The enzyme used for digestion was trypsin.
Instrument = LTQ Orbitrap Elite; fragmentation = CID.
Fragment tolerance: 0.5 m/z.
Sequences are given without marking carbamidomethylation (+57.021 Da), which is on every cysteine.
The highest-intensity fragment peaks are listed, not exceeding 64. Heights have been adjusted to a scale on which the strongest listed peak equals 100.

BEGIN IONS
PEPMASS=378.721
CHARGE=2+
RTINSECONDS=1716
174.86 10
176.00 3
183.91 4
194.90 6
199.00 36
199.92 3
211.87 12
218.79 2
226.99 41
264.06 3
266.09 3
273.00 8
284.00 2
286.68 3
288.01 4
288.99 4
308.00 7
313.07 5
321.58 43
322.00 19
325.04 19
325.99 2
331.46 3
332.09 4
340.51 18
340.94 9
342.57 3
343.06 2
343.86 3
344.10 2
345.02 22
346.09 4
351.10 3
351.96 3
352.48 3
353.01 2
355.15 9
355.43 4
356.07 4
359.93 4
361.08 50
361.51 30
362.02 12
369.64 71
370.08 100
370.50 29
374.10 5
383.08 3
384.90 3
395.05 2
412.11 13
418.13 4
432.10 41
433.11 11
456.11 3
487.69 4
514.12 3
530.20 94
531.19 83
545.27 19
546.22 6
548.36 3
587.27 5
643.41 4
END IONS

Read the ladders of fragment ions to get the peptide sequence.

Precursor at m/z 378.721 and 2+, hence neutral mass 755.427 Da.

y ladder, starting at 19.018 for water plus a proton, read from the C-terminus:
y1 174.86: +155.84 = R
y2 288.01: +113.15 = L/I
y3 345.02: +57.01 = G
y4 432.10: +87.08 = S
y5 545.27: +113.17 = L/I
Mass difference, last y ion to MH+: 211.16 = possibly N + P

b series, read from the N-terminus, starting from a proton (1.007):
b2 211.87: +210.86 = possibly N + P
b3 325.04: +113.17 = L/I
b4 412.11: +87.07 = S
Whole peptide (MH+, less water) minus the last b ion: 326.31 = a mass that would fit Y + Y

So far the sequence reads [210.86 Da]LSGLR, with masses in place of the unread parts. Mass does not tell L from I, so L stands for either.

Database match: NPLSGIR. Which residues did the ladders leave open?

Gap 210.86 -> NP (211.096)
Total: 755.429 Da calculated, 755.427 Da from the precursor.

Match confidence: secure
Fragment ions: {"precursor-H2O²⁺": 369.64, "y6²⁺": 321.58, "y4": 432.10, "y3": 345.02, "b3": 325.04, "y5": 545.27, "b4": 412.11, "b2": 211.87, "y4 isotope": 433.11, "y1": 174.86, "y5²⁺": 273.00, "b3-NH3": 308.00, "y5 isotope": 546.22, "b2-NH3": 194.90, "a2": 183.91, "y2": 288.01, "b4-NH3": 395.05}